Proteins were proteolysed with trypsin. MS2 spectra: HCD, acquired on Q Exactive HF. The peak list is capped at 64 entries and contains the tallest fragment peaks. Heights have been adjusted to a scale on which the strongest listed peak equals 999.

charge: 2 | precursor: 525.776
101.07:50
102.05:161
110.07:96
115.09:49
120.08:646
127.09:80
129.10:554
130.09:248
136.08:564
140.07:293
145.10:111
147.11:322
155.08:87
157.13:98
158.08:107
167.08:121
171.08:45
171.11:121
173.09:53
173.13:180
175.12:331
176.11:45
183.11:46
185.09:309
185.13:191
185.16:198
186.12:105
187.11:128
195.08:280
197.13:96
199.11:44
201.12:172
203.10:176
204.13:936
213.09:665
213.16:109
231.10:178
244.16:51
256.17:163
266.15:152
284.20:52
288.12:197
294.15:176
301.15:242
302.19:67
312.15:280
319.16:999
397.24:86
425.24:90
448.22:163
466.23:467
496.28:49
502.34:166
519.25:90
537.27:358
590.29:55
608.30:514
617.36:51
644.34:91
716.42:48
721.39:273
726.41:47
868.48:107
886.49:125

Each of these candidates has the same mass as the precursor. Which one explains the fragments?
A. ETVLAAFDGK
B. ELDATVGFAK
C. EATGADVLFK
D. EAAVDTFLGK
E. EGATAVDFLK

A.

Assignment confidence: 0.99
Fragment ions: 319.16 is y3, 204.13 is y2, 213.09 is b2-H2O, 120.08 is F immonium, 129.10 is y1-H2O, 608.30 is y6, 466.23 is y4, 537.27 is y5, 147.11 is y1, 312.15 is b3-H2O, 721.39 is y7, 130.09 is y1-NH3, 301.15 is y3-H2O, 185.16 is VL-CO internal, 185.13 is LA internal, 173.13 is TV-CO internal, 231.10 is b2, 203.10 is a2, 201.12 is TV internal, 256.17 is LAA internal, 448.22 is y4-H2O, 102.05 is a1, 187.11 is y2-NH3, 213.16 is VL internal, 186.12 is y2-H2O, 157.13 is LA-CO internal, 519.25 is y5-H2O, 425.24 is b4-H2O, 590.29 is y6-H2O, 284.20 is VLA internal, 496.28 is b5-H2O, 183.11 is TV-H2O internal